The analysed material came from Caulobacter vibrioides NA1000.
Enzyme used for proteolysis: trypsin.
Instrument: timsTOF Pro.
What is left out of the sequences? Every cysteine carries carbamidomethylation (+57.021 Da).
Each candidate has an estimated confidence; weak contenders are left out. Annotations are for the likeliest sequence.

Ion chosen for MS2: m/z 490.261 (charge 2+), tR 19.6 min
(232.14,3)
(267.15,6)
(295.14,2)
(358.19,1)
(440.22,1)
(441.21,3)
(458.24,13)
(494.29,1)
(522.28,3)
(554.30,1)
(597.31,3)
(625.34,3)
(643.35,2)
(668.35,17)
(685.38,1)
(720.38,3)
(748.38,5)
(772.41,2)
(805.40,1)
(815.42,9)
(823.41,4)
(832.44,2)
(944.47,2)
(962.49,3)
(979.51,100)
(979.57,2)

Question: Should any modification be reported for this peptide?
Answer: Nope.

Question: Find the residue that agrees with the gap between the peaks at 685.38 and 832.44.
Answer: The step is 147.06; phenylalanine (F) has residue mass 147.07 and matches it.

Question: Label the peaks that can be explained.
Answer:
- y2 +GR, 232.14
- y4 +PE, 458.24
- y6 +AR, 685.38
- y7 +F, 832.44
- b2 +FF, 295.14
- b4 +AR, 522.28
- b6 +PE, 748.38
- b7 +G, 805.40
- y4-H2O, 440.22
- y4-NH3, 441.21
- y5-NH3, 597.31
- y6-NH3, 668.35
- y7-NH3, 815.42
- a2, 267.15
- a4, 494.29
- a6, 720.38
- precursor, 979.51

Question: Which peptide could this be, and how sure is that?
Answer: FFARPEGR (99%)

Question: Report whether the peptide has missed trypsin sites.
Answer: Zero missed sites.

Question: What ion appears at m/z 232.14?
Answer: Peak at m/z 232.14, assigned y2: the last 2 residues (GR), charge 1+.